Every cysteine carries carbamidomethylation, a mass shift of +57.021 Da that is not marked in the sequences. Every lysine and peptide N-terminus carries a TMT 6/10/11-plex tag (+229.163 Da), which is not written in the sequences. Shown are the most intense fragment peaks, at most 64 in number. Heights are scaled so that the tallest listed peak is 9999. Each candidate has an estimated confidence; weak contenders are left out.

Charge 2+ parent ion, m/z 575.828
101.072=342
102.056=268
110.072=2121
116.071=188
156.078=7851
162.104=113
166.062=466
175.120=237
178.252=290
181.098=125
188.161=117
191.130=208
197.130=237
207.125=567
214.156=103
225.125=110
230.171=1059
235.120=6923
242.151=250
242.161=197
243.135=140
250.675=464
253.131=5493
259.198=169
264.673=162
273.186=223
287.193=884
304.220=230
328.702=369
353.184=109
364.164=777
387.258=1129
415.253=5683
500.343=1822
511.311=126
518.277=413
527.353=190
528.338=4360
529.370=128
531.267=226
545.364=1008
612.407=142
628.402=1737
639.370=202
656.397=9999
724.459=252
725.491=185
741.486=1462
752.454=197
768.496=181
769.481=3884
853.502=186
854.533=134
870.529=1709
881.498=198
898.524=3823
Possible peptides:
* GQIQLEPH (confidence 99%)
Molecular formula: C48[13C]4H84N13[15N]O15 | Monoisotopic mass: 1149.6345 Da | Share of listed intensity explained: 90% | Bond coverage: 7 of 7 | Protein: Uncharacterized protein (Dhaf_3235, B8G1K1) | Position in protein: 185-192 | Precursor neutral mass: 1149.641 Da
Peak identities: 101.072 (Q immonium) | 102.056 (E immonium) | 110.072 (H immonium) | 156.078 (y1) | 214.156 (internal QI-CO) | 225.125 (internal LE-H2O) | 230.171 (whole tag) | 235.120 (y2-H2O) | 242.151 (internal QI) | 243.135 (internal LE) | 253.131 (y2) | 259.198 (a1) | 287.193 (b1) | 364.164 (y3-H2O) | 387.258 (a2) | 415.253 (b2) | 500.343 (a3) | 511.311 (b3-NH3) | 528.338 (b3) | 628.402 (a4) | 639.370 (b4-NH3) | 656.397 (b4) | 741.486 (a5) | 752.454 (b5-NH3) | 769.481 (b5) | 870.529 (a6) | 881.498 (b6-NH3) | 898.524 (b6)

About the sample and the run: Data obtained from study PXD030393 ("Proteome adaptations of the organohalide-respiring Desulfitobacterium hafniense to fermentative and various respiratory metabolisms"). Sample source (organism): Desulfitobacterium hafniense DCB-2. Conditions of this sample: strain: DCB-2; material: cells; extract: OFF-Gel peptide fraction; fraction: 06. Proteolysis was carried out with trypsin. Fragment spectra were generated by HCD and measured on Orbitrap Fusion Lumos.